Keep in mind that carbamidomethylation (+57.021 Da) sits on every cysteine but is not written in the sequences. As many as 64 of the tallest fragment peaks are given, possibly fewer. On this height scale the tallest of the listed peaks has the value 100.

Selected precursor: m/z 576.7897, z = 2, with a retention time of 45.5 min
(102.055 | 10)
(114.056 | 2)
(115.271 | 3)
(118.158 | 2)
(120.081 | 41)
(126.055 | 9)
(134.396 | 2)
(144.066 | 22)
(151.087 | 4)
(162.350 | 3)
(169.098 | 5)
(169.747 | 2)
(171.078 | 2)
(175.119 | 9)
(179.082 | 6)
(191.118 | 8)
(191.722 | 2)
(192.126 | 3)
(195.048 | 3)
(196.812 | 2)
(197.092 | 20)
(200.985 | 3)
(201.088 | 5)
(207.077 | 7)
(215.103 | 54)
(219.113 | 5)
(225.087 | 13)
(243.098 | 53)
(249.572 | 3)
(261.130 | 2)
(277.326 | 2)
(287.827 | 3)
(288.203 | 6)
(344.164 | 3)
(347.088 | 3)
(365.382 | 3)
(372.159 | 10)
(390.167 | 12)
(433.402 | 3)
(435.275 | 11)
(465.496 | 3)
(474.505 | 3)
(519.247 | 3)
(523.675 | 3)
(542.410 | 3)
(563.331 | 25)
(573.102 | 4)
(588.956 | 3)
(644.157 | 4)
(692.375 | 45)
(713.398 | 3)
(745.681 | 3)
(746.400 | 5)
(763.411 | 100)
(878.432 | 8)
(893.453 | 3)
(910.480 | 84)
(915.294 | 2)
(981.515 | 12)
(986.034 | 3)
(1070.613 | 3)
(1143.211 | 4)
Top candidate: (+42.01)-EAFAEQFLR
Confidence: confident, 99%
Mods: acetylation on the N-terminus; Mass error: +3.2 ppm; Intensity explained: 77%; Taxon: Homo sapiens
Peak annotations: 763.411 y6+; 910.480 y7+; 215.103 a2+; 243.098 b2+; 692.375 y5+; 120.081 Imm-F; 563.331 y4+; 144.066 a1+; 225.087 b2-H2O+; 390.167 b3+; 981.515 y8+; 435.275 y3+; 102.055 Imm-E; 372.159 b3-H2O+; 175.119 y1+; 191.118 internal AF-CO; 288.203 y2+; 219.113 internal AF; 201.088 internal AE; 893.453 y7-NH3+

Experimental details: The biological source of the sample is Homo sapiens. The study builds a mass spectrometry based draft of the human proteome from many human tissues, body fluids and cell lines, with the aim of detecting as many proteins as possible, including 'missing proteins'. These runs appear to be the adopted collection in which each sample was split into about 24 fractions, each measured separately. Digestion enzyme: trypsin. Acquired with HCD fragmentation.